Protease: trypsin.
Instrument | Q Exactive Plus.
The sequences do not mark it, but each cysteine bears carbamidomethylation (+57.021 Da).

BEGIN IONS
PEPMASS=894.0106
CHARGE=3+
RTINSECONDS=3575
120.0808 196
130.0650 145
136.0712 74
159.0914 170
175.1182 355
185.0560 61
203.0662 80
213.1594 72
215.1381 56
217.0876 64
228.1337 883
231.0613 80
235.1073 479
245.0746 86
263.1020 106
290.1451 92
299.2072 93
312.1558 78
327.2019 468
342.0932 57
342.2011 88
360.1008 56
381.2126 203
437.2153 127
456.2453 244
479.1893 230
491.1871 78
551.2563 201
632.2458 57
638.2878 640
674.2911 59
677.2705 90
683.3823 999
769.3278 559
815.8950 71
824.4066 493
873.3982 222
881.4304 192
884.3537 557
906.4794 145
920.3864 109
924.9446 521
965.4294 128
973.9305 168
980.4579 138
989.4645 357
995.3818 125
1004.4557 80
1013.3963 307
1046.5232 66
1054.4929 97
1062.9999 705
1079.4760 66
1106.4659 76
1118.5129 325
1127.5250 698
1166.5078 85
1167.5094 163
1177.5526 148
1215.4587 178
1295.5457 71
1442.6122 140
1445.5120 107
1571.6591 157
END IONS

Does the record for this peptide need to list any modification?
No.

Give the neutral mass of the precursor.
Neutral mass = 3 × (m/z − 1.00728) = 2679.010 Da.

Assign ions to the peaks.
175.12 y1 +R, 290.15 y2 +D, 437.22 y3 +F, 551.26 y4 +N, 638.29 y5 +S, 769.33 y6 +M, 884.35 y7 +D, 1013.40 y8 +E, 1215.46 y10 +SD, 1445.51 y12 +DD, 263.10 b2 +DF, 491.19 b4 +NN, 677.27 b5 +W, 920.39 b7 +KD, 1106.47 b8 +W, 995.38 y8-H2O, 235.11 a2, 342.09 internal-EDD-H2O, 360.10 internal-EDD, 120.08 imm. F, 159.09 imm. W

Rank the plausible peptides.
DFNNWKDWEDDSDEDMSNFDR 0.99

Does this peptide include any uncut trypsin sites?
It contains 1, located after K6.